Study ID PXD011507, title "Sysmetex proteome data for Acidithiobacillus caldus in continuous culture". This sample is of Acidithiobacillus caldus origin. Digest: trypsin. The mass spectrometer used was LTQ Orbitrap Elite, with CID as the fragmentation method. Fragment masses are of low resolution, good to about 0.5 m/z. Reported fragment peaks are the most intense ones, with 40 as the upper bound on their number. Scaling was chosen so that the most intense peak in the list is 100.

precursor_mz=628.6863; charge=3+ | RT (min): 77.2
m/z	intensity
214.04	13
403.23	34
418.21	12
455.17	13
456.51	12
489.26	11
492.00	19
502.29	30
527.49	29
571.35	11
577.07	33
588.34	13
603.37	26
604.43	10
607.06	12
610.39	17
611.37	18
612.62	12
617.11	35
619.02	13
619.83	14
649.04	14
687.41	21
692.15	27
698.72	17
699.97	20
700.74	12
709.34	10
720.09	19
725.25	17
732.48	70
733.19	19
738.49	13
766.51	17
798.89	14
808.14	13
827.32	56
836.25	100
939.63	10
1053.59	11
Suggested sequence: NVGFAVPLIAAVETVNNR - 0.99
Calculated mass: 1883.0265 Da | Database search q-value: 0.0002 | From protein: UDP-glucose 6-dehydrogenase (BAE27_02790, A0A1E7YQ43) | Position in protein: 280-297 | Taxon: Acidithiobacillus caldus | Precursor neutral mass: 1883.037 Da | Residues the ladder does not order: N1-V2, G3-F4, P7-I9, N16-R18
Assigned peaks:
836.25,y16²⁺
732.48,y6
403.23,y3
577.07,b12²⁺
502.29,y4
527.49,b11²⁺
692.15,b14²⁺
603.37,y5
492.00,b10²⁺
698.72,y13²⁺
649.04,y12²⁺
588.34,b6
214.04,b2
456.51,b9²⁺
418.21,b4
571.35,b6-NH3
1053.59,b11
489.26,b5
604.43,y5 iso1